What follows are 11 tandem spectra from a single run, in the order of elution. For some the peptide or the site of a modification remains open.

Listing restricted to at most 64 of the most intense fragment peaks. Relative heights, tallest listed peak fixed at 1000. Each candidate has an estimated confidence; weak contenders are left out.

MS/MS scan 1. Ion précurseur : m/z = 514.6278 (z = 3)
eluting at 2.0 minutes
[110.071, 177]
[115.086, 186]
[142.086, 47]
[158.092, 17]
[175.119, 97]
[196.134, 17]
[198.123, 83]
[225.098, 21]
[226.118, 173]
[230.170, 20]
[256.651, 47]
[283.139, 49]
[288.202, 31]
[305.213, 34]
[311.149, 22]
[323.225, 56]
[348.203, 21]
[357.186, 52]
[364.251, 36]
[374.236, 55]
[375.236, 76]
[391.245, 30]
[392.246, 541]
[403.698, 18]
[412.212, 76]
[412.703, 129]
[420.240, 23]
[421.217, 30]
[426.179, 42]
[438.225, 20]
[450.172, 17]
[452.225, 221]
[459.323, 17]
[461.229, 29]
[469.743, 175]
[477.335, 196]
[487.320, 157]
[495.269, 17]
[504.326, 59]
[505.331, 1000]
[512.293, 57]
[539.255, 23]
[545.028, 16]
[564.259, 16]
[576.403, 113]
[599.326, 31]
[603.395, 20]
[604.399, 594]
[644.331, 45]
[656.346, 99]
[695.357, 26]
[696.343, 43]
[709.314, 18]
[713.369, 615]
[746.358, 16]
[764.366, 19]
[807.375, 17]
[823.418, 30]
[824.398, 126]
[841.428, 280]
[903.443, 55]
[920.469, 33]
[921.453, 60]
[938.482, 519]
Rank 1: (tmtpro)-SIVPQGGSHSLR (prob. 99%)
Fragment annotation: 505.331 b2 | 713.369 y7 | 604.399 b3 | 392.246 b1 | 938.482 y9 | 841.428 y8 | 477.335 a2 | 110.071 imm H | 469.743 y9^2+ | 226.118 int(PQ) | 487.320 b2-H2O | 412.703 y8-NH3^2+ | 824.398 y8-NH3 | 576.403 a3 | 656.346 y6 | 175.119 y1 | 198.123 int(PQ-CO) | 412.212 y8-H2O^2+ | 375.236 y3 | 921.453 y9-NH3 | 512.293 y4 | 357.186 y7^2+ | 283.139 int(PQG) | 256.651 y4^2+ | 696.343 y7-NH3 | 364.251 a1 | 305.213 whole tag | 920.469 y9-H2O | 288.202 y2 | 599.326 y5 | 421.217 y8^2+ | 823.418 y8-H2O | 461.229 y9-NH3^2+ | 695.357 y7-H2O | 225.098 int(SH) | 495.269 y4-NH3 | 158.092 y1-NH3

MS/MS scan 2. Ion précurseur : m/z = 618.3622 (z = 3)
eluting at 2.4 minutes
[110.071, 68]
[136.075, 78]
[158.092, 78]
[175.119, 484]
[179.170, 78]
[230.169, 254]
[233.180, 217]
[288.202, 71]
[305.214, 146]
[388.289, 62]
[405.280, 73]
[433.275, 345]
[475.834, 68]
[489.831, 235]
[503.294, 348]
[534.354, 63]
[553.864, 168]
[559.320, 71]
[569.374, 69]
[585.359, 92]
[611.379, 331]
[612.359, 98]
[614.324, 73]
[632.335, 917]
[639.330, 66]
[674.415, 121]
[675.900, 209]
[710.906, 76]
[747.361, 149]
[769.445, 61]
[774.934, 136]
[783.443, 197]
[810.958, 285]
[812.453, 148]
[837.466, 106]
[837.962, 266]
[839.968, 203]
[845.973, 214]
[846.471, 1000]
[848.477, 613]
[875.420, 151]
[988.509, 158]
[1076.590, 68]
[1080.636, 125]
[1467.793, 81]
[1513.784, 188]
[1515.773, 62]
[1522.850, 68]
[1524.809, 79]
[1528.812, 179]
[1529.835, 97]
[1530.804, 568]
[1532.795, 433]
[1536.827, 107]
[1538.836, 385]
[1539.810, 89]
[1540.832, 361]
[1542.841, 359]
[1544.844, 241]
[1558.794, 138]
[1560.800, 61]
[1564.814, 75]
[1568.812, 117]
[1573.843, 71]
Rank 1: (tmtpro)-QK(tmtpro)LQDETNLR (prob. 99%)
Fragment annotation: 632.335 y5 | 175.119 y1 | 503.294 y4 | 433.275 b1 | 611.379 b5^2+ | 489.831 b3^2+ | 675.900 b6^2+ | 783.443 b8^2+ | 553.864 b4^2+ | 988.509 y8 | 875.420 y7 | 747.361 y6 | 305.214 whole tag | 774.934 b8-NH3^2+ | 612.359 precursor-H2O^3+ | 158.092 y1-NH3 | 710.906 y9^2+ | 405.280 a1 | 614.324 y5-H2O | 288.202 y2

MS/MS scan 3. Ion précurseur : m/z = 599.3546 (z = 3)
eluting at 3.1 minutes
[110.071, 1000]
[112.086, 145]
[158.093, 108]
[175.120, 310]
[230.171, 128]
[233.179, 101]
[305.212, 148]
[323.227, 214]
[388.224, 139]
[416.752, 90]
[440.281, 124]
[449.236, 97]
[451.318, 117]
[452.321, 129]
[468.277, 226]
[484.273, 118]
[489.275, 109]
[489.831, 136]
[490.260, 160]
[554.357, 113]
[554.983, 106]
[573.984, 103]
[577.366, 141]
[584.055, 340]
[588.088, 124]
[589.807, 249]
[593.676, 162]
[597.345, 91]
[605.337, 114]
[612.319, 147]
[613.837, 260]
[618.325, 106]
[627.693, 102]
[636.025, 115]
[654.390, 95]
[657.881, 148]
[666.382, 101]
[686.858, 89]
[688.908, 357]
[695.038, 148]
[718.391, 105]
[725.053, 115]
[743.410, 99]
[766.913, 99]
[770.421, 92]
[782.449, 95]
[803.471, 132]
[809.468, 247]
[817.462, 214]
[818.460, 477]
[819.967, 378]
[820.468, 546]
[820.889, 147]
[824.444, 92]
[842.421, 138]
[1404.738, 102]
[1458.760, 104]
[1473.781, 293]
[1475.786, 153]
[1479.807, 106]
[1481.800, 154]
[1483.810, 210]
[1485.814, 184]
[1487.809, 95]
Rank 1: (tmtpro)-K(tmtpro)LQEAESNLR (prob. 90%)
Fragment annotation: 688.908 b7-H2O^2+ | 175.120 y1 | 593.676 precursor-NH3^3+ | 305.212 whole tag | 112.086 imm R-NH3 | 489.831 b3^2+ | 554.357 b4^2+ | 489.275 y4 | 158.093 y1-NH3 | 618.325 y5 | 654.390 b6^2+

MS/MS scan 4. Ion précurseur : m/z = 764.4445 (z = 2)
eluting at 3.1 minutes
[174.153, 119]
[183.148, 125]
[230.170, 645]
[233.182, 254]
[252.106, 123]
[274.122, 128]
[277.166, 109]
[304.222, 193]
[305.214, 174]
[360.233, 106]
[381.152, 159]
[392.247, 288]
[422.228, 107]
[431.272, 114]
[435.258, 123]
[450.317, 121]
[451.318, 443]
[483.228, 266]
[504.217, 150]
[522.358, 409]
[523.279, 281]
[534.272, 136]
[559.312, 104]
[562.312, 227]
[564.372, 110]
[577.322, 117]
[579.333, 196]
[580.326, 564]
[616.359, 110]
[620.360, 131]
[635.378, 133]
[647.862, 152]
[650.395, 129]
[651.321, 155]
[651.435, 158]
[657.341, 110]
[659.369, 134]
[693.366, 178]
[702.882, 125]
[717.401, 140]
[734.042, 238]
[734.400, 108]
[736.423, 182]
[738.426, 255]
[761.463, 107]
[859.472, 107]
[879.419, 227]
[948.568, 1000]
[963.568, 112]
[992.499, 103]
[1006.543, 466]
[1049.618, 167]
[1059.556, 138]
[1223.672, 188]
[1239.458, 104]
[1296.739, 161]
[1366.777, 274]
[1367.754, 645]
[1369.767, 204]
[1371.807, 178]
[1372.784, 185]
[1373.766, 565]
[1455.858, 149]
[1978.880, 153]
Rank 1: (tmtpro)-SSTPLSEAK(tmtpro) (prob. 99%)
Fragment annotation: 948.568 y6 | 580.326 b3 | 1006.543 b7 | 451.318 y1 | 522.358 y2 | 392.247 b1 | 738.426 y4 | 562.312 b3-H2O | 305.214 whole tag | 1049.618 y7 | 1059.556 b8-H2O | 659.369 b4-H2O

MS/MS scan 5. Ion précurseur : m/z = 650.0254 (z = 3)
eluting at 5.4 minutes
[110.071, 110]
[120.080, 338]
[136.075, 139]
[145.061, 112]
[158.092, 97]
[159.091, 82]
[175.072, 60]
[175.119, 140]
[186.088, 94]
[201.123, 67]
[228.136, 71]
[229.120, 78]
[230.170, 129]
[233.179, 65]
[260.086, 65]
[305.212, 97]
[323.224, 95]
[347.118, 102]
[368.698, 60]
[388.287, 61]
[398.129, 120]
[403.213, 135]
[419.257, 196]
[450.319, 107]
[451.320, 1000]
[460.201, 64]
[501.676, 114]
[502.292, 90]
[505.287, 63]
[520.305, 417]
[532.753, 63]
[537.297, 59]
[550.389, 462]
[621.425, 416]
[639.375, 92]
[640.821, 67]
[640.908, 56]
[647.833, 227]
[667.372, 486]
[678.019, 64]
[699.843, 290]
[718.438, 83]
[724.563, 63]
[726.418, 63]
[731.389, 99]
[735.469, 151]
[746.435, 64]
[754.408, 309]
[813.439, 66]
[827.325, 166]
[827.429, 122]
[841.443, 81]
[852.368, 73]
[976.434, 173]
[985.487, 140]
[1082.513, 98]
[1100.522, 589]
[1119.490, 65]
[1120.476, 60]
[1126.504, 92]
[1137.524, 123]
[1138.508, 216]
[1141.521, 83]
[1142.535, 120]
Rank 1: (tmtpro)-NTFSSGSDLNAVK(tmtpro) (prob. 99%)
Fragment annotation: 451.320 y1 | 1100.522 b8 | 667.372 b3 | 550.389 y2 | 520.305 b2 | 621.425 y3 | 120.080 imm F | 754.408 b4 | 419.257 b1 | 735.469 y4 | 985.487 b7 | 145.061 int(SG) | 347.118 int(SGSD) | 1082.513 b8-H2O | 305.212 whole tag | 158.092 int(NA-CO) | 186.088 int(NA) | 639.375 a3 | 502.292 b2-H2O | 718.438 y4-NH3 | 841.443 b5 | 229.120 int(DL) | 228.136 int(LN) | 201.123 int(DL-CO) | 813.439 a5 | 260.086 int(GSD) | 175.072 int(SS)

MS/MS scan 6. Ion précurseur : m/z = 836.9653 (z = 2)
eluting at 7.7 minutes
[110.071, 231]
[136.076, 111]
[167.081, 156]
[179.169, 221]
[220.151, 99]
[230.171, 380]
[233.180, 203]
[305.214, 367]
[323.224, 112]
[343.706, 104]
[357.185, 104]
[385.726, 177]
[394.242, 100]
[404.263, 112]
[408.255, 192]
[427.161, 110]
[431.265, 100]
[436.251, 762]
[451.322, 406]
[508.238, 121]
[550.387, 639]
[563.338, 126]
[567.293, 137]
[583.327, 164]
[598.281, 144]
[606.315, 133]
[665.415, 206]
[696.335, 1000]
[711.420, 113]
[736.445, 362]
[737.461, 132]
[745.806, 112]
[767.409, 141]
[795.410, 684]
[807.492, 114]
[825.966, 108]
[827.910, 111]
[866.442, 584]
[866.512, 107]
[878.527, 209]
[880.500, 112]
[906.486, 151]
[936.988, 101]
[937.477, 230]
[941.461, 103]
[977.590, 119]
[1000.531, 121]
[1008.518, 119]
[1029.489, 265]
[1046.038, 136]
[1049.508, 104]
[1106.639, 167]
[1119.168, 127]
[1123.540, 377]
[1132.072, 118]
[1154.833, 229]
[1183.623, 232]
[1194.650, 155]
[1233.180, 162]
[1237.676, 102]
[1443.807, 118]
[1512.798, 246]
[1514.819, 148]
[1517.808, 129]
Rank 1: (tmtpro)-MMEVAAADVK(tmtpro) (prob. 99%)
Fragment annotation: 696.335 b3 | 436.251 b1 | 795.410 b4 | 550.387 y2 | 866.442 b5 | 451.322 y1 | 1123.540 b8 | 305.214 whole tag | 736.445 y4 | 937.477 b6 | 878.527 y6 | 665.415 y3 | 408.255 a1 | 1106.639 y8 | 767.409 a4 | 567.293 b2 | 977.590 y7 | 1008.518 b7 | 807.492 y5 | 1237.676 y9

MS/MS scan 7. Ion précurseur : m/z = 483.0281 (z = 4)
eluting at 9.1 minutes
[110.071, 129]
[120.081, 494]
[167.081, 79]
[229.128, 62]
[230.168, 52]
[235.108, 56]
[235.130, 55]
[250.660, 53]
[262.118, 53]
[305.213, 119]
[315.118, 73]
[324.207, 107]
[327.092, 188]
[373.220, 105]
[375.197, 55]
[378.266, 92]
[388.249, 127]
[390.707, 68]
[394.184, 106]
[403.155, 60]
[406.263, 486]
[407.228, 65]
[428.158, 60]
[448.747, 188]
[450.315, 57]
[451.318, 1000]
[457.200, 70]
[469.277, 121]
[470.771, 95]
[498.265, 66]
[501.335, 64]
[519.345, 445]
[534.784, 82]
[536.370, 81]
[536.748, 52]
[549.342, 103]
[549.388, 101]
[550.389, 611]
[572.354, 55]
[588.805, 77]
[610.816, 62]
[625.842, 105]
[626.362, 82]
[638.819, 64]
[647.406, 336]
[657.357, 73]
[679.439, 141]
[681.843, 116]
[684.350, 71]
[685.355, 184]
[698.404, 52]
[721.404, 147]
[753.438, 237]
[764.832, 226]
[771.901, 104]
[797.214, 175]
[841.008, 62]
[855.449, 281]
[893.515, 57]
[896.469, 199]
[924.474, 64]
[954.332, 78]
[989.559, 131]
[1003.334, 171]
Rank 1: (tmtpro)-TLQLDNNFEVK(tmtpro) (prob. 99%)
Fragment annotation: 451.318 y1 | 550.389 y2 | 120.081 imm F | 406.263 b1 | 519.345 b2 | 647.406 b3 | 679.439 y3 | 989.559 b6 | 305.213 whole tag | 470.771 y5^2+ | 378.266 a1 | 501.335 b2-H2O | 262.118 int(NF)

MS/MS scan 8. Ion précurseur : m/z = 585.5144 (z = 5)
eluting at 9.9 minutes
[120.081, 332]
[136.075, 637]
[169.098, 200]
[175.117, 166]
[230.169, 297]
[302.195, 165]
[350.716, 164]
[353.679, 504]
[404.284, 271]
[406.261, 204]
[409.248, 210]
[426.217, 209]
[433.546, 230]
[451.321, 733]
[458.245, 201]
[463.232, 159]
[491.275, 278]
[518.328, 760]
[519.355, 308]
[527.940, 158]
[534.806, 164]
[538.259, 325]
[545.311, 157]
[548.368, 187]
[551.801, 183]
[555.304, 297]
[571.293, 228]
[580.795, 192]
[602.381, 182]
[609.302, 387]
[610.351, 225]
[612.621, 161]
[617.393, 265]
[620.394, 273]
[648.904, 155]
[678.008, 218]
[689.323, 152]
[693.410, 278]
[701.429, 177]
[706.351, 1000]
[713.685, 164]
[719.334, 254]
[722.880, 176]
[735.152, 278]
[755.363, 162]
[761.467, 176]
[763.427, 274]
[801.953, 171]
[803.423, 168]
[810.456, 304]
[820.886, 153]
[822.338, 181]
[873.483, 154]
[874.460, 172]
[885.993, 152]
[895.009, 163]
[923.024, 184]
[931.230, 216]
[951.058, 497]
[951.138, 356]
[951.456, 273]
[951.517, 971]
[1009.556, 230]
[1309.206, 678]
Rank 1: (tmtpro)-VNVTVDYIRPASPATETVPAFSER (prob. 90%)
Fragment annotation: 706.351 y6 | 518.328 b2 | 136.075 imm Y | 353.679 y6^2+ | 609.302 y5 | 120.081 imm F | 538.259 y4 | 810.456 b12^2+ | 404.284 b1 | 617.393 b3 | 1009.556 b16^2+ | 801.953 b12-NH3^2+ | 175.117 y1 | 689.323 y6-NH3 | 885.993 b14-NH3^2+

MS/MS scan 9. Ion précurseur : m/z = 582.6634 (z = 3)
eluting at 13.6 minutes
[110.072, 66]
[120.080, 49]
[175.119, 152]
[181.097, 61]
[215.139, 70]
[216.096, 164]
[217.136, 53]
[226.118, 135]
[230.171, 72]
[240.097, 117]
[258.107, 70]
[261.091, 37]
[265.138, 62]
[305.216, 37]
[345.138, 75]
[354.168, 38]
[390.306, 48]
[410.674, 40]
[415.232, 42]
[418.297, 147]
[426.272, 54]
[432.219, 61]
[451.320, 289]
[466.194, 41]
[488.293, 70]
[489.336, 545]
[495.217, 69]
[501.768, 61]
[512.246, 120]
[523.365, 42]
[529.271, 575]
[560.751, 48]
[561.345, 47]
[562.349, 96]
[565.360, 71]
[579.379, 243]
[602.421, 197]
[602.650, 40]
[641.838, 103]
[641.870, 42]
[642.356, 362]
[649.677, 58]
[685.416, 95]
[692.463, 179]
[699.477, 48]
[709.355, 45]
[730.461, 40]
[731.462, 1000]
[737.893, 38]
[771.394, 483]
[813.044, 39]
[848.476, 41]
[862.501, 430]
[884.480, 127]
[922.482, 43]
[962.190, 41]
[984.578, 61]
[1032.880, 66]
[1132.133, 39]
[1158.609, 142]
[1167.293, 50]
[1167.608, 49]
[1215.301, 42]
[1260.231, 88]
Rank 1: (tmtpro)-LALEMLELPQER (prob. 99%)
Fragment annotation: 731.462 b4 | 529.271 y4 | 489.336 b2 | 771.394 y6 | 862.501 b5 | 642.356 y5 | 602.421 b3 | 175.119 y1 | 418.297 b1 | 226.118 int(PQ) | 884.480 y7 | 512.246 y4-NH3 | 240.097 int(QE-H2O) | 258.107 int(QE) | 265.138 y4^2+ | 432.219 y3 | 390.306 a1 | 305.216 whole tag | 261.091 int(EM)

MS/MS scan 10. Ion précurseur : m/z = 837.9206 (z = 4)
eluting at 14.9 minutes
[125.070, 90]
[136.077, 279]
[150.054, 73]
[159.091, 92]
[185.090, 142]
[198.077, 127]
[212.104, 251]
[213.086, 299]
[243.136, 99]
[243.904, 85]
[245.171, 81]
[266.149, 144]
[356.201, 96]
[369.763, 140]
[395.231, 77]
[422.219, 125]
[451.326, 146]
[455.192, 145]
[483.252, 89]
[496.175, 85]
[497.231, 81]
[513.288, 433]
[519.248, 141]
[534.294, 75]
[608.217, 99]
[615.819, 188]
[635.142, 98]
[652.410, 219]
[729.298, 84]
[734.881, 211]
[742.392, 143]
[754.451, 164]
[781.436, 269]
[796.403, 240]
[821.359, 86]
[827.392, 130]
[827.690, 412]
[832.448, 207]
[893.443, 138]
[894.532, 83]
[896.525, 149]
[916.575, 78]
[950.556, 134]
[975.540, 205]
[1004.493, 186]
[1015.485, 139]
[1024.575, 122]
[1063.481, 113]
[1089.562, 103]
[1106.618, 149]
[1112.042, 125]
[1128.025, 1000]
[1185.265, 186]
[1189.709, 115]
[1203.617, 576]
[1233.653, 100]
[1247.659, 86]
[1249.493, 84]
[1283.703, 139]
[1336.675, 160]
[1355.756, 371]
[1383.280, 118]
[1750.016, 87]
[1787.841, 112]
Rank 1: (tmtpro)-FSIEIETYYLPDGGQQPNVFNLSGAER (prob. 60%)
Fragment annotation: 1203.617 y11 | 136.077 imm Y | 781.436 b4 | 652.410 b3 | 1106.618 b7-H2O | 519.248 y5 | 893.443 y8 | 894.532 b5

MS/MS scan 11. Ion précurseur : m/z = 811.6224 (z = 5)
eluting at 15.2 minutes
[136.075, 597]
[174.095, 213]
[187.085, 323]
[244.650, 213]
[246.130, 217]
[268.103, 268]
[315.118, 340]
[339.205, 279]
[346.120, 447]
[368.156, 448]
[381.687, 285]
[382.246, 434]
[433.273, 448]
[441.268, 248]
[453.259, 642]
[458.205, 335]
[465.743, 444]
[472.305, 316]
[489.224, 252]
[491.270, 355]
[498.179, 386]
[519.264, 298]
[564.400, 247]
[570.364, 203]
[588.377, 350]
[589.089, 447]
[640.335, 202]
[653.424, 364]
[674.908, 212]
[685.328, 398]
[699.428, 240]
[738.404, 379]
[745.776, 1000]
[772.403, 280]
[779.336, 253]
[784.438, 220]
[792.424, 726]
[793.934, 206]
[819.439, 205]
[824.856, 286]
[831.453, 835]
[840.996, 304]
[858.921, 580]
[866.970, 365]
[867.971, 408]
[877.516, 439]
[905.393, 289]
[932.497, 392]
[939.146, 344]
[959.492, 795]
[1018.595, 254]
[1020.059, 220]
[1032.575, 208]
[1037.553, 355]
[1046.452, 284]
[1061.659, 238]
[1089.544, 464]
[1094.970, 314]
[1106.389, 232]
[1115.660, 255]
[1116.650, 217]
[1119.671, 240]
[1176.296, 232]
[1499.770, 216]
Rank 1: (tmtpro)-QMLDILVYEEQQQAAAGEAGPC(cam)LEYLLQHK(tmtpro) (prob. 60%)
Fragment annotation: 831.453 y11^2+ | 792.424 b4 | 136.075 imm Y | 433.273 b1 | 866.970 y12^2+ | 588.377 y2 | 1018.595 b6 | 793.934 y10-H2O^2+ | 570.364 y2-H2O | 640.335 y14^3+

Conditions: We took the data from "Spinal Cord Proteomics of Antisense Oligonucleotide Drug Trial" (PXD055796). This sample is of Homo sapiens origin. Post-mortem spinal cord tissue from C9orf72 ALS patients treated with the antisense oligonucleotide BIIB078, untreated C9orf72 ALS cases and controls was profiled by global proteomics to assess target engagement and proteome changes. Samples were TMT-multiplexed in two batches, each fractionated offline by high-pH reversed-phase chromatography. Experimental condition: run type: fraction series; material: spinal cord tissue; extract: high-pH reversed-phase peptide fraction; fraction: 87. Peptides were generated by digestion with trypsin. Instrument: Orbitrap Astral; fragmentation: HCD.